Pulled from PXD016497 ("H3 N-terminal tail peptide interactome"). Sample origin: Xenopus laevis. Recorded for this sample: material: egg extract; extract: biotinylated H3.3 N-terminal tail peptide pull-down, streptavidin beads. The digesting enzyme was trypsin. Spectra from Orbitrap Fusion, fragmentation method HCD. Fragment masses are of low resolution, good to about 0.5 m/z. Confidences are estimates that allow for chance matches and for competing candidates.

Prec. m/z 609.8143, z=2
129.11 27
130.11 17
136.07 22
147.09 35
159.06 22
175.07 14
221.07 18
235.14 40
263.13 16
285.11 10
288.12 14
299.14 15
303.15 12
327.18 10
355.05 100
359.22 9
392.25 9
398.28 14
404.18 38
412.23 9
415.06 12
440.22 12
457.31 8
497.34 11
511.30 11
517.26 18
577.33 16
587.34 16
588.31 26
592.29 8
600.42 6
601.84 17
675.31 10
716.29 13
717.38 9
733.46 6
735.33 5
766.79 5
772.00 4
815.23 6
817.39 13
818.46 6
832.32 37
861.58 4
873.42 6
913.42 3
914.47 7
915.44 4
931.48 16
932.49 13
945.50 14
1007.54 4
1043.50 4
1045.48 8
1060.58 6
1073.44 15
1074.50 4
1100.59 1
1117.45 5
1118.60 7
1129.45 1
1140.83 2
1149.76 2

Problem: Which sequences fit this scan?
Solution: TGENTEVELVK
Probability: 99%

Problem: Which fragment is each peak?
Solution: 147.09 y1; 359.22 y3; 587.34 y5; 716.29 y6; 817.39 y7; 931.48 y8; 1060.58 y9; 1117.45 y10; 159.06 b2; 288.12 b3; 129.11 y1-H2O; 913.42 y8-H2O; 914.47 y8-NH3; 457.31 y8-H2O^2+; 1043.50 y9-NH3; 1100.59 y10-NH3; 832.32 a8; 818.46 y7 M+1; 915.44 y8-NH3 M+1

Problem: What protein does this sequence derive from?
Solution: Pyruvate kinase (pklr.S, A0A1L8F5D2), residues 126 to 136.

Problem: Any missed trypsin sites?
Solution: Missed sites: 0.